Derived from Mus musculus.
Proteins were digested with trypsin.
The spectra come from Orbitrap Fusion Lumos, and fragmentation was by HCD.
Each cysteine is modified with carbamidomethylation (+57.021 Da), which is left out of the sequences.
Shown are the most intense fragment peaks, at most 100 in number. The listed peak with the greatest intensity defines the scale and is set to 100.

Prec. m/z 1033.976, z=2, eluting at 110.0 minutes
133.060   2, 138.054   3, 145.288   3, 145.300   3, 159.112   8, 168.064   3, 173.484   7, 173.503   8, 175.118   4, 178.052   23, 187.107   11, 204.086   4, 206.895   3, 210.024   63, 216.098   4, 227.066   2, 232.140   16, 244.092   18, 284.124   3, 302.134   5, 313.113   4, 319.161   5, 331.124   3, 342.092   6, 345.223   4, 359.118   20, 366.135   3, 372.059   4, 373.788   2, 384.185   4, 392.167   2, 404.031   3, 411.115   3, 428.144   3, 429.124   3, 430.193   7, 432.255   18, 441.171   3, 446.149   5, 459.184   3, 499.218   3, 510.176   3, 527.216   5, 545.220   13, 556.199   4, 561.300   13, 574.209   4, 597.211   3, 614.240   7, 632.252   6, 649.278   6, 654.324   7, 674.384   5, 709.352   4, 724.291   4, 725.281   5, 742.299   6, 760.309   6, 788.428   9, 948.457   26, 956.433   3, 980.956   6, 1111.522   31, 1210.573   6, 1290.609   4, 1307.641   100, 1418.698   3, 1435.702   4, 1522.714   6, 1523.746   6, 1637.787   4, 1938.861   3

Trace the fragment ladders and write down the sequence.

The precursor's neutral mass is 2065.937 Da, given m/z 1033.976 and charge 2+.

y-ion series, C-terminus onward, starting at 19.018 (water plus a proton):
y1 175.118: +156.100 = R
y2 232.140: +57.022 = G
y3 345.223: +113.083 = L/I
y4 432.255: +87.032 = S
y5 561.300: +129.045 = E
y6 674.384: +113.084 = L/I
y7 788.428: +114.044 = N
y8 948.457: +160.029 = C(+57.02)
y9 1111.522: +163.065 = Y
y10 1210.573: +99.051 = V
y11 1307.641: +97.068 = P
y12 1435.702: +128.061 = Q
Remainder from the last y ion to MH+: 631.24 = a stretch of undetermined residues

b series, read from the N-terminus, beginning at a proton (1.007):
b2 187.107: +186.100 = a gap that could be S + V
b3 302.134: +115.027 = D
b4 430.193: +128.059 = Q
b5 545.220: +115.027 = D
b6 632.252: +87.032 = S
b7 760.309: +128.057 = Q
b9 956.433: +196.124 = a gap that could be P + V

Combined: [186.100]DQDSQPVYCNLESLGR. These steps give only the mass of each gap. L stands for leucine or isoleucine, which have the same mass.

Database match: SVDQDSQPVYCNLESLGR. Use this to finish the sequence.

- SV: calculated 186.100, observed 186.100
Peptide mass: 2065.937 Da (calculated).

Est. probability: 0.99
Matched peaks: {"y1": 175.12, "y2": 232.14, "y3": 345.22, "y4": 432.26, "y5": 561.30, "y6": 674.38, "y7": 788.43, "y8": 948.46, "y9": 1111.52, "y10": 1210.57, "y11": 1307.64, "y11++": 654.32, "y12": 1435.70, "y13": 1522.71, "b2": 187.11, "b3": 302.13, "b4": 430.19, "b5": 545.22, "b6": 632.25, "b7": 760.31, "b9": 956.43, "y11-NH3": 1290.61, "y12-H2O++": 709.35, "b3-H2O": 284.12, "b5-H2O": 527.22, "b6-H2O": 614.24, "b7-H2O": 742.30, "a2": 159.11, "int SQ": 216.10, "int DQ": 244.09, "int QDS-H2O": 313.11, "int QDS": 331.12, "int DQD": 359.12, "int DQDS": 446.15, "int QDSQ": 459.18}